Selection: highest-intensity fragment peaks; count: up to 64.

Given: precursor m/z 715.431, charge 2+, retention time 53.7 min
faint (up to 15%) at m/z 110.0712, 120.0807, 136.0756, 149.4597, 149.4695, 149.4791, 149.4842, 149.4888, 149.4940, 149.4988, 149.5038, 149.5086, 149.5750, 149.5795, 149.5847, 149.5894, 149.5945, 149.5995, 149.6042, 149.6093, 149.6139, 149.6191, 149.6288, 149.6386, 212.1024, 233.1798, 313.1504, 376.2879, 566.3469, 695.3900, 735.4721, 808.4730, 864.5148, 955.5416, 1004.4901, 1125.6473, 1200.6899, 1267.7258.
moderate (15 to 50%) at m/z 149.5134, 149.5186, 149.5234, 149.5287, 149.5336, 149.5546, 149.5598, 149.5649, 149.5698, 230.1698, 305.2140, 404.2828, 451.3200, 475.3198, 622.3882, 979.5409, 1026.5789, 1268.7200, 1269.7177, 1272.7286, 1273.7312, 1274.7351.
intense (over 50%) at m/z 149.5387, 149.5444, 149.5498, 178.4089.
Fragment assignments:
- 120.0807: immonium F
- 305.2140: cleaved tag
- 376.2879: a1
- 404.2828: b1
- 451.3200: y1
- 475.3198: b2
- 566.3469: y2
- 622.3882: b3
- 695.3900: y3
- 735.4721: b4
- 808.4730: y4
- 864.5148: b5
- 955.5416: y5
- 979.5409: b6
- 1026.5789: y6
Leading candidate: [TMTpro]-VAFLEDK[TMTpro]
ID confidence: confident
Modified residues: a TMTpro tag on the N-terminus and a TMTpro tag on K7; Elemental formula: C54[13C]14H110N10[15N]4O18; Calculated monoisotopic mass: 1428.8474 Da; Intensity explained: 21%; From protein: Large ribosomal subunit protein uL4m (MRPL4, Q9BYD3); Protein positions: 266-272; Stretches of unproven order: none

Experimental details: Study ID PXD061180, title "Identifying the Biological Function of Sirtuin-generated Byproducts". The biological source of the sample is Homo sapiens. Sample conditions: strain: HCT116; material: cell lysate; extract: soluble fraction after 48-58 °C heat gradient; multiplexed treatments: water control, O-acetyl-ADP-ribose, ADP-ribose, nicotinamide, NAD, AMP (1 mM each). Peptides were generated by digestion with trypsin. Instrument and fragmentation method: Orbitrap Fusion Lumos, HCD.